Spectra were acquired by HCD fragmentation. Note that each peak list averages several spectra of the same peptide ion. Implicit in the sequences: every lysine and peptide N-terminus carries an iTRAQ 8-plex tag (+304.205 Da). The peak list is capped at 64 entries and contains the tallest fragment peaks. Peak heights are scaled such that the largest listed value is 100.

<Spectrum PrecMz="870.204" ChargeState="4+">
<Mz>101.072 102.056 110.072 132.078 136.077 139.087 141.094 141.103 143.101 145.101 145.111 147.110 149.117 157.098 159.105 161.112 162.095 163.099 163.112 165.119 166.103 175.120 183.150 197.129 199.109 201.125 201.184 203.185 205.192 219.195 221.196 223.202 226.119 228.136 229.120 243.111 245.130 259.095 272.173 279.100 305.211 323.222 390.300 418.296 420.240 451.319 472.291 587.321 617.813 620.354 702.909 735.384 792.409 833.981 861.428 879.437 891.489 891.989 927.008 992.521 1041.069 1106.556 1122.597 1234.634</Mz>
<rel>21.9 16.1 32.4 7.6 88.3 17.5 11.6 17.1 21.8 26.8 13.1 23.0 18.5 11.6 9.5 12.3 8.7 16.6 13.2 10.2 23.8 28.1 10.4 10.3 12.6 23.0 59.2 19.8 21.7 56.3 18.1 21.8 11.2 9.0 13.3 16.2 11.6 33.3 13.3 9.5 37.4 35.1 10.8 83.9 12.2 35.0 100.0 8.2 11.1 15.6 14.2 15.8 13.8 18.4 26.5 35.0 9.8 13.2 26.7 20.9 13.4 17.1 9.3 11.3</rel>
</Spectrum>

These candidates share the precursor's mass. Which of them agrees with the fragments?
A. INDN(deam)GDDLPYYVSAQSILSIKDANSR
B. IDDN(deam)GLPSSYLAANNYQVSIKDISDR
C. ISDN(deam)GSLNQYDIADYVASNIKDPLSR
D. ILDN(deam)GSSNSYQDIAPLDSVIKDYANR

Best fit: C
Count of matched b and y ions: 2 for A, 2 for B, 17 for C and 4 for D.

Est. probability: 0.99
Peak annotations: 101.072 is imm. Q; 136.077 is imm. Y; 175.120 is y1; 201.125 is int. SL; 228.136 is y4-NH3^2; 229.120 is int. DI; 243.111 is int. NQ; 245.130 is y2-NH3; 279.100 is int. YD; 305.211 is cleaved tag; 390.300 is a1; 418.296 is b1; 472.291 is y4; 587.321 is y5; 620.354 is b3; 702.909 is y10^2; 735.384 is b4; 792.409 is b5; 833.981 is y12^2; 861.428 is b6-H2O; 879.437 is b6; 891.489 is y13^2; 891.989 is y13^2 isotope; 927.008 is y14^2; 992.521 is b7; 1041.069 is y16^2; 1106.556 is b8; 1122.597 is y17^2; 1234.634 is b9